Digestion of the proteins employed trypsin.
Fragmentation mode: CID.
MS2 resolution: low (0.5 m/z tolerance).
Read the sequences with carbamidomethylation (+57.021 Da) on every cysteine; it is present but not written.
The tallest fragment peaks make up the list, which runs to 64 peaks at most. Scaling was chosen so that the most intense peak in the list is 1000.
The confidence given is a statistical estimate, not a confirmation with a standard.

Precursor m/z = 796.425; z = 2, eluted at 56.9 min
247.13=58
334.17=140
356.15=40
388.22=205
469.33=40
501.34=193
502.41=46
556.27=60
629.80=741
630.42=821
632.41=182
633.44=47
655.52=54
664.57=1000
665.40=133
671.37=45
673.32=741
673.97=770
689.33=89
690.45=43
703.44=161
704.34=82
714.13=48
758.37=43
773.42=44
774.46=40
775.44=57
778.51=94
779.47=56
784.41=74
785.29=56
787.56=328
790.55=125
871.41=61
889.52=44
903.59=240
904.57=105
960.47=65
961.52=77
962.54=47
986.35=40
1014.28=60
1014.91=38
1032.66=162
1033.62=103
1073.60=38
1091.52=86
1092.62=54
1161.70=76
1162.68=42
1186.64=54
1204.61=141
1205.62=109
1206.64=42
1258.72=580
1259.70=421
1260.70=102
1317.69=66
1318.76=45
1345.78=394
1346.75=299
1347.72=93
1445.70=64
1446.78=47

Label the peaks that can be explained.
y3 +LQK (388.22), y4 +I (501.34), y5 +M (632.41), y6 +A (703.44), y7 +S (790.55), y8 +I (903.59), y9 +E (1032.66), y10 +E (1161.70), y11 +P (1258.72), y11++ (629.80), y12 +S (1345.78), y12++ (673.32), b2 +VF (247.13), b3 +S (334.17), b6 +PEE (689.33), b8 +IS (889.52), b9 +A (960.47), b10 +M (1091.52), b11 +I (1204.61), b12 +L (1317.69), b13 +Q (1445.70), y7-NH3 (773.42), y12-H2O++ (664.57), b6-H2O (671.37), b7-H2O (784.41), b8-H2O (871.41), b10-H2O (1073.60), b11-H2O (1186.64), parent-H2O++ (787.56), y4 isotope (502.41), y5 isotope (633.44), b6 isotope (690.45), y6 isotope (704.34), y8 isotope (904.57), y9 isotope (1033.62), b10 isotope (1092.62), y10 isotope (1162.68), b11 isotope (1205.62), y11 isotope (1259.70), b12 isotope (1318.76), y12 isotope (1346.75), b13 isotope (1446.78)

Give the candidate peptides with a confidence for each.
VFSPEEISAMILQK, 99%

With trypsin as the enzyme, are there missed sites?
No.

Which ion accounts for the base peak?
The annotation at m/z 664.57 is y12-H2O++, which stands for the last 12 residues (SPEEISAMILQK), charge 2+ after loss of water.

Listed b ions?
b2, b3, b6, b8, b9, b10, b11, b12 and b13.

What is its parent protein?
Uncharacterized protein (CHLRE_02g080600v5, A0A2K3E0I1), residues 166 to 179 (other genes whose proteins hold it: 1).